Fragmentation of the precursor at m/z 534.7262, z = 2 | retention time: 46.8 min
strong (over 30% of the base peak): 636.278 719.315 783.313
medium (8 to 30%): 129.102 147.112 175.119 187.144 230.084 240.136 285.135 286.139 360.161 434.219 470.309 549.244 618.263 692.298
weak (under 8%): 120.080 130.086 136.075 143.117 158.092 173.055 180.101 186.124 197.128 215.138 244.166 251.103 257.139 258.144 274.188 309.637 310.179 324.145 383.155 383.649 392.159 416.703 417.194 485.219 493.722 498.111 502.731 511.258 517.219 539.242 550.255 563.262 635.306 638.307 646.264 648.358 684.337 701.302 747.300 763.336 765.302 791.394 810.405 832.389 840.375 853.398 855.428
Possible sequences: {"DGLM(ox)SDC(cam)VR": "99%"}
Mods: oxidation on M4 and carbamidomethylation on C7; Calculated monoisotopic mass: 1067.4376 Da; Intensity explained: 60%; Bond coverage: 7 of 8; Observed mass: 1067.438 Da
Fragment matches: 175.12 is y1 +R, 274.19 is y2 +V, 434.22 is y3 +C(cam), 549.24 is y4 +D, 636.28 is y5 +S, 783.31 is y6 +M(ox), 392.16 is y6^2+, 173.06 is b2 +DG, 286.14 is b3 +L, 158.09 is y1-NH3, 417.19 is y3-NH3, 618.26 is y5-H2O, 309.64 is y5-H2O^2+, 719.32 is y6-CH4SO, 765.30 is y6-H2O, 360.16 is y6-CH4SO^2+, 383.16 is y6-H2O^2+, 383.65 is y6-NH3^2+, 258.14 is a3

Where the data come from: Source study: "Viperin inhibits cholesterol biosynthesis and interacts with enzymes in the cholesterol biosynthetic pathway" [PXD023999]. This one is from Homo sapiens. Recorded for this sample: strain: HEK293T; material: cells; genotype: 3x-FLAG-viperin overexpression; treatment: anti-FLAG pull-down; extract: anti-FLAG immunoprecipitation. Proteins were subjected to digestion with trypsin. Recorded with HCD fragmentation (instrument: Orbitrap Fusion).